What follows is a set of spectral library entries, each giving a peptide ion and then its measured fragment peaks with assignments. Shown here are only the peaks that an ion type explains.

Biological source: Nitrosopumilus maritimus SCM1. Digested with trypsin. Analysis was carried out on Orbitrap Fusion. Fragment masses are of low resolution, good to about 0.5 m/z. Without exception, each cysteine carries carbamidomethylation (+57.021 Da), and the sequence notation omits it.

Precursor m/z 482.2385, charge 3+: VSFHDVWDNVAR
- 159.13 / 88 "immonium W"
- 175.18 / 49 "y1"
- 187.13 / 31 "b2"
- 246.23 / 58 "y2"
- 345.29 / 33 "y3"
- 459.36 / 91 "y4"
- 460.33 / 25 "y4 iso1"
- 547.33 / 28 "y9-H2O^2"
- 556.32 / 33 "y9^2"
- 574.38 / 100 "y5"
- 575.35 / 33 "y5 iso1"
- 586.34 / 82 "b5"
- 587.30 / 31 "b5 iso1"
- 685.40 / 55 "b6"
- 760.45 / 60 "y6"
- 761.43 / 38 "y6 iso1"
- 859.48 / 28 "y7"
- 974.53 / 39 "y8"
Conf.: 99%

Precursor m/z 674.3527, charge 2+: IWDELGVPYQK
- 130.09 / 5 "y1-NH3"
- 159.15 / 9 "immonium W"
- 258.17 / 7 "y2-NH3"
- 272.21 / 33 "a2"
- 275.21 / 7 "y2"
- 300.22 / 19 "b2"
- 415.22 / 16 "b3"
- 438.27 / 5 "y3"
- 517.35 / 4 "y4-H2O"
- 535.35 / 100 "y4"
- 536.32 / 22 "y4 iso1"
- 544.37 / 11 "b4"
- 634.39 / 5 "y5"
- 691.46 / 29 "y6"
- 692.41 / 9 "y6 iso1"
- 804.54 / 15 "y7"
- 805.55 / 4 "y7 iso1"
- 933.55 / 10 "y8"
- 934.57 / 5 "y8 iso1"
- 1048.58 / 45 "y9"
- 1049.61 / 25 "y9 iso1"
- 1234.71 / 8 "y10"
Conf.: 99%

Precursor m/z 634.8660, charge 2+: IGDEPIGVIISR
- 171.12 / 5 "b2"
- 245.14 / 10 "y2-NH3"
- 262.16 / 6 "y2"
- 286.16 / 22 "b3"
- 375.29 / 8 "y3"
- 387.27 / 13 "a4"
- 415.26 / 14 "b4"
- 427.79 / 21 "y8^2"
- 488.40 / 19 "y4"
- 489.31 / 5 "y4 iso1"
- 512.29 / 5 "b5"
- 587.45 / 7 "y5"
- 644.51 / 32 "y6"
- 645.46 / 7 "y6 iso1"
- 757.55 / 13 "y7"
- 758.53 / 4 "y7 iso1"
- 854.61 / 100 "y8"
- 855.59 / 40 "y8 iso1"
- 983.64 / 7 "y9"
- 984.62 / 3 "y9 iso1"
- 1098.67 / 7 "y10"
- 1155.67 / 21 "y11"
- 1156.70 / 13 "y11 iso1"
Conf.: 99%

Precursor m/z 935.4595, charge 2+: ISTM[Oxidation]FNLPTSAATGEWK
- 201.08 / 6 "b2"
- 333.17 / 11 "y2"
- 431.31 / 6 "b4-H2O"
- 449.25 / 7 "b4"
- 519.29 / 9 "y4"
- 568.35 / 8 "a5"
- 620.34 / 12 "y5"
- 691.38 / 9 "y6"
- 693.37 / 8 "b6-NH3"
- 710.35 / 14 "b6"
- 806.47 / 6 "b7-NH3"
- 823.45 / 6 "b7"
- 849.47 / 5 "y8"
- 950.42 / 8 "y9"
- 1029.52 / 6 "y10-H2O"
- 1047.56 / 100 "y10"
- 1160.62 / 20 "y11"
- 1274.68 / 14 "y12"
- 1421.74 / 10 "y13"
Conf.: 99%

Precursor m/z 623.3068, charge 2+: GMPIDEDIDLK
- 129.12 / 13 "y1-H2O"
- 147.05 / 8 "y1"
- 161.10 / 21 "a2"
- 189.02 / 7 "b2"
- 242.23 / 4 "y2-H2O"
- 260.18 / 30 "y2"
- 286.07 / 4 "b3"
- 375.22 / 8 "y3"
- 488.37 / 10 "y4"
- 520.28 / 5 "y9-H2O^2"
- 529.32 / 100 "y9^2"
- 603.43 / 7 "y5"
- 732.39 / 10 "y6"
- 847.43 / 80 "y7"
- 848.50 / 23 "y7 iso1"
- 960.52 / 30 "y8"
- 961.55 / 14 "y8 iso1"
- 1057.56 / 41 "y9"
- 1058.59 / 19 "y9 iso1"
Conf.: 99%